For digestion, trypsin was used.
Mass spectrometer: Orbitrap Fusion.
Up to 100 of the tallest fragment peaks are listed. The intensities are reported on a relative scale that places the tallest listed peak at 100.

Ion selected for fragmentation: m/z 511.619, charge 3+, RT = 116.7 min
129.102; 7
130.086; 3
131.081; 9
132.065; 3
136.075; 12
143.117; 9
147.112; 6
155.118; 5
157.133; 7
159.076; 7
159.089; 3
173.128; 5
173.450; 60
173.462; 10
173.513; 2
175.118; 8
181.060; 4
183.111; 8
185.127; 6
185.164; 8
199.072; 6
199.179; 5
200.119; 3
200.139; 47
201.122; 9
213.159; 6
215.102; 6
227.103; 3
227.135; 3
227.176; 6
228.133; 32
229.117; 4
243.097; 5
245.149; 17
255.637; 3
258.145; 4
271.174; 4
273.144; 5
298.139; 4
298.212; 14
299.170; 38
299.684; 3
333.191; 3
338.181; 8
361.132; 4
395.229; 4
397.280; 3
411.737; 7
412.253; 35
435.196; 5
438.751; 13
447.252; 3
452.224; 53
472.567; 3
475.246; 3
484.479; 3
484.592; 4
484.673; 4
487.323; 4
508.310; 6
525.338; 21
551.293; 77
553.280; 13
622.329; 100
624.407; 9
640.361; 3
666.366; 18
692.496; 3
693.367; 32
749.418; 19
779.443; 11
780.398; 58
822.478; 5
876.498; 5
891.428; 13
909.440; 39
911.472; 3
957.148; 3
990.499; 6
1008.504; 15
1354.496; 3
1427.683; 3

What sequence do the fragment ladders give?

Taking the precursor at m/z 511.619 with its charge of 3+, we get a neutral mass of 1531.835 Da.

For the y series, read from the C-terminus and start from water plus a proton (19.018):
y1 175.118: +156.100 = R
y2 338.181: +163.063 = Y
y3 452.224: +114.043 = N
y4 551.293: +99.069 = V
y5 622.329: +71.036 = A
y6 693.367: +71.038 = A
y7 780.398: +87.031 = S
y8 909.440: +129.042 = E
y9 1008.504: +99.064 = V
From the end of the y ladder to the whole peptide (MH+): 524.34 = an unresolved gap

b series, N-terminal end first, starting from the mass of a proton (1.007):
b2 228.133: +227.126 = tentatively A + R, or L/I + N, or Q + V, order unknown
b3 299.170: +71.037 = A
b4 412.253: +113.083 = L/I
b5 525.338: +113.085 = L/I
b6 624.407: +99.069 = V

What the steps support is [227.126]ALLVESAAVNYR; they leave the rest open. Mass does not tell L from I, so L stands for either.

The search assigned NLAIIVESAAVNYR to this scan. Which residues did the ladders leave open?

NL accounts for the 227.126 gap (calc. 227.127).
Its calculated mass is 1531.836 Da, and the precursor gives 1531.835.

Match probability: 99%
Identified fragments: int SA-28 at 131.081; Y immonium at 136.075; int LA-28 at 157.133; int SA at 159.076; y1 at 175.118; int LA at 185.127; int IV-28 at 185.164; int II-28 at 199.179; a2 at 200.139; int VE-28 at 201.122; int IV at 213.159; int II at 227.176; b2 at 228.133; int VE at 229.117; a3 at 271.174; int LAI at 298.212; b3 at 299.170; y2 at 338.181; b4-17 at 395.229; int AIIV at 397.280; b4 at 412.253; y3-17 at 435.196; y3 at 452.224; b5-17 at 508.310; b5 at 525.338; y4 at 551.293; y5 at 622.329; b6 at 624.407; y6 at 693.367; y7 at 780.398; b8-18 at 822.478; y8-18 at 891.428; y8 at 909.440; y9-18 at 990.499; y9 at 1008.504